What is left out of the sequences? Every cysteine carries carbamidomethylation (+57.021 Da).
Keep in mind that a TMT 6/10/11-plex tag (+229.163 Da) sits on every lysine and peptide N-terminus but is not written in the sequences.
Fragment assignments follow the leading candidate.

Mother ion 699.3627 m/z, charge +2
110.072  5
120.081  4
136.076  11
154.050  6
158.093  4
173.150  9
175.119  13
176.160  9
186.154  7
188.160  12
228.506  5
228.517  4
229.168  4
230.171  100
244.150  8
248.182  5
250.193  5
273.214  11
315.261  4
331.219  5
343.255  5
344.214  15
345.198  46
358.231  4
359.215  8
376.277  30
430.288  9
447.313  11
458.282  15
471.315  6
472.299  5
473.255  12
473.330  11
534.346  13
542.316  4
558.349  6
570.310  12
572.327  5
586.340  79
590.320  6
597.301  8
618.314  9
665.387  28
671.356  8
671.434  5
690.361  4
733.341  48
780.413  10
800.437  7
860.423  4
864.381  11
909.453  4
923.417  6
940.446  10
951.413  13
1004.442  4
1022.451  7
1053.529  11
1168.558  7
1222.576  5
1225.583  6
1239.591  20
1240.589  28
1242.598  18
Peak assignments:
  230.171 whole tag
  345.198 b1
  376.277 y1
  430.288 a2
  447.313 y2
  458.282 b2
  534.346 y3
  590.320 a3
  618.314 b3
  665.387 y4
  690.361 precursor-H2O^2
  733.341 b4
  780.413 y5
  864.381 b5
  923.417 y6-NH3
  940.446 y6
  951.413 b6
  1004.442 b7-H2O
  1022.451 b7
  1053.529 y7
Candidate: DLCDMSAK
Reliability: 99%
Close rivals: n/a
Modifications: only the fixed ones
Theoretical neutral mass: 1396.7096 Da
Error: +0.9 ppm
Explained intensity: 48%
Bond coverage: 7 of 7
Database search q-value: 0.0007
Neutral mass: 1396.711 Da
Order taken from the database: none

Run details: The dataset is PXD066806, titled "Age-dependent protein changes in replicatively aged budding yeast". The sample was taken from Saccharomyces cerevisiae. The study asks which nuclear proteins change in abundance in the earliest stages of replicative aging in budding yeast. Nuclei from young daughter cells (about 0-2 generations) and moderately aged mother cells (about 6-7 generations) from mini-chemostat aging devices were compared by TMT proteomics, with 5 biological replicates per group multiplexed together. The sample: strain: BY4743 (diploid); material: isolated nuclei. The proteins had been digested by trypsin. The instrument used was Q Exactive.